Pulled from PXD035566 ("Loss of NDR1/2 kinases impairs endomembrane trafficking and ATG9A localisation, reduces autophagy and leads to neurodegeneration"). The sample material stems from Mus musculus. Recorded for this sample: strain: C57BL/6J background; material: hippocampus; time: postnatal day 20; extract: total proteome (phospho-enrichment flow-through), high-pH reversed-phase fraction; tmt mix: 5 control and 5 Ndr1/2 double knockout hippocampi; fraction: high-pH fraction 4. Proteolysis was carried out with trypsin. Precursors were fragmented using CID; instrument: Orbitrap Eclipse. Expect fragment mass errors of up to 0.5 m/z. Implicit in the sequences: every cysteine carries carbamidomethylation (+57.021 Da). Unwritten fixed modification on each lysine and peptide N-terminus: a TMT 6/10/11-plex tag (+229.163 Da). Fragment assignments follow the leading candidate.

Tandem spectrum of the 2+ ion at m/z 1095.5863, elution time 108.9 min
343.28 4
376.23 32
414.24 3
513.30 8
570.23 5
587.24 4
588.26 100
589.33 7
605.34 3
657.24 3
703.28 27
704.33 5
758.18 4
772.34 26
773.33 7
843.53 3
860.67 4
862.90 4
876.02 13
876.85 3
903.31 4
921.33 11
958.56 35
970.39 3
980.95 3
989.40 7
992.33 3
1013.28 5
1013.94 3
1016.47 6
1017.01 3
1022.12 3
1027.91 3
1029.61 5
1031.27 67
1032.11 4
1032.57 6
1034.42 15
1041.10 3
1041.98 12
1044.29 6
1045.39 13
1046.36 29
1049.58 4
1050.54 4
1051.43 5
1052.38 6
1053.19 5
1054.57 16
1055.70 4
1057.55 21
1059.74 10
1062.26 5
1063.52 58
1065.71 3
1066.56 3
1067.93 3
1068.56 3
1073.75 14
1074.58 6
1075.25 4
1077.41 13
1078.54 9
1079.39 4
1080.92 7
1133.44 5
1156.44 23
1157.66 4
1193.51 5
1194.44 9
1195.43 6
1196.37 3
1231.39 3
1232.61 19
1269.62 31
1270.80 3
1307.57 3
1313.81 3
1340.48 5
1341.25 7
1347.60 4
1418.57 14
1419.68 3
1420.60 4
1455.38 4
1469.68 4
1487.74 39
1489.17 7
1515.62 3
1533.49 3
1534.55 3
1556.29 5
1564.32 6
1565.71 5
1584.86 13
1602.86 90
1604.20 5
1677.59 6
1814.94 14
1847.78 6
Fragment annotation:
376.23  y1 +K
588.26  y3 +PD
703.28  y4 +D
921.33  y5 +W(diox)
1034.42  y6 +I
1133.44  y7 +V
1232.61  y8 +V
1347.60  y9 +D
1418.57  y10 +A
1847.78  y15
343.28  b1 +I
414.24  b2 +A
513.30  b3 +V
657.24  b5 +GS
772.34  b6 +D
843.53  b7 +A
958.56  b8 +D
1057.55  b9 +V
1156.44  b10 +V
1269.62  b11 +I
1487.74  b12 +W(diox)
1602.86  b13 +D
1814.94  b15 +PD
903.31  y5-H2O
1016.47  y6-H2O
1515.62  y11-H2O
1469.68  b12-H2O
1584.86  b13-H2O
589.33  y3 iso1
704.33  y4 iso1
773.33  b6 iso1
1270.80  b11 iso1
1419.68  y10 iso1
Ranking:
1. IAVGSDADVVIW(diox)DPDK (90%)
Mods: dioxidation on W12
Calculated mass: 2189.1622 Da
Error: -1.9 ppm
Bond coverage: 13 of 15
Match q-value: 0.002
Protein: Dihydropyrimidinase-related protein 1 (Crmp1, P97427)
Location: 401-416
Taxon: Mus musculus
Precursor neutral mass: 2189.158 Da
Residues the ladder does not order: G4-S5, P14-D15